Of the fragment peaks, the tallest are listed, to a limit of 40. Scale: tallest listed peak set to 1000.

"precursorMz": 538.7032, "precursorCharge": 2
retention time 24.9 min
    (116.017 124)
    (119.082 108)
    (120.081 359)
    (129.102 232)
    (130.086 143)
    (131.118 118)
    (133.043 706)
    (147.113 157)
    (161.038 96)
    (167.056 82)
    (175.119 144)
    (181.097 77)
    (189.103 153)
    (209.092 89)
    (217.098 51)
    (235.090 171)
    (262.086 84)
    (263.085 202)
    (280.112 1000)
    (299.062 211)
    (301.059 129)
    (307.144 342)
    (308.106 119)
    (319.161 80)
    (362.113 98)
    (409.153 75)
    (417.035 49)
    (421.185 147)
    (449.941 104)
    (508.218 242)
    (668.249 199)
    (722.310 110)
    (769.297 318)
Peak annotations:
y1 +K 147.113
y2 +C[+57.0215] 307.144
y3 +N 421.185
y4 +S 508.218
y5 +C[+57.0215] 668.249
y6 +T 769.297
b2 +C[+57.0215]F 308.106
b3 +T 409.153
y1-H2O 129.102
y1-NH3 130.086
a1 133.043
a2 280.112
internal-TC[+57.0215] 262.086
internal-C[+57.0215]SN 362.113
immonium F 120.081
Top hit: C[+57.0215]FTC[+57.0215]SNC[+57.0215]K, probability 99%
Modified residues: carbamidomethylation on C1, carbamidomethylation on C4 and carbamidomethylation on C7 | Precursor error: +3.1 ppm | Protein's organism: Equus caballus | Neutral mass: 1075.392 Da | Specificity: one end was not made by the enzyme | Order not fixed by the main ion series: C1-F2

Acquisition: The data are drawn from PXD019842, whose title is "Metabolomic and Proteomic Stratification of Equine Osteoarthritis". Sample from Equus caballus. Proteolysis: trypsin. The spectra were recorded on Q Exactive.